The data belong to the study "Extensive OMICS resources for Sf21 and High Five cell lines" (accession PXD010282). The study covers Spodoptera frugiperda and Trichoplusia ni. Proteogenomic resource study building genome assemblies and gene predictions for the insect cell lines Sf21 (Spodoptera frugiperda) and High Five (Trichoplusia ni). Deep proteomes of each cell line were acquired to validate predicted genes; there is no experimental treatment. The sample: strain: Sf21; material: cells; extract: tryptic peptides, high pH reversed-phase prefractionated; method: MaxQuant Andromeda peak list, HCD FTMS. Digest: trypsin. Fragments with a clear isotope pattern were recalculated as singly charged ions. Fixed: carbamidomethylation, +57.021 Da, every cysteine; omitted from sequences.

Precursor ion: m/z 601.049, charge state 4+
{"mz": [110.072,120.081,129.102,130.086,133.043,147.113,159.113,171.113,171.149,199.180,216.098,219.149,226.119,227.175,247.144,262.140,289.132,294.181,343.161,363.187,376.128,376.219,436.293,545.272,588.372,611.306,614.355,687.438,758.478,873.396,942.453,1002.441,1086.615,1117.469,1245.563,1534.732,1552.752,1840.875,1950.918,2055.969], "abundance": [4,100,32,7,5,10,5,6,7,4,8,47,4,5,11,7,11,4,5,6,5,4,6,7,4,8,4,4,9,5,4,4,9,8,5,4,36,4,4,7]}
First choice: FVVSQCKPPLKDEFDFTTDK
P(correct): 99%
Modified residues: only the fixed ones | Matched intensity: 79% | Measured neutral mass: 2400.167 Da
Ion assignments: 120.081 imm. F, 129.102 y1-H2O, 130.086 y1-NH3, 133.043 imm. C(cam), 147.113 y1, 216.098 internal-SQ, 219.149 a2, 247.144 b2, 262.140 y2, 289.132 internal-CK, 363.187 y3, 376.128 internal-SQC, 436.293 internal-KPPL, 611.306 y5, 873.396 y7, 1002.441 y8, 1117.469 y9, 1245.563 y10, 1534.732 y13-H2O, 1552.752 y13, 1840.875 y15, 1950.918 y16-H2O, 2055.969 y17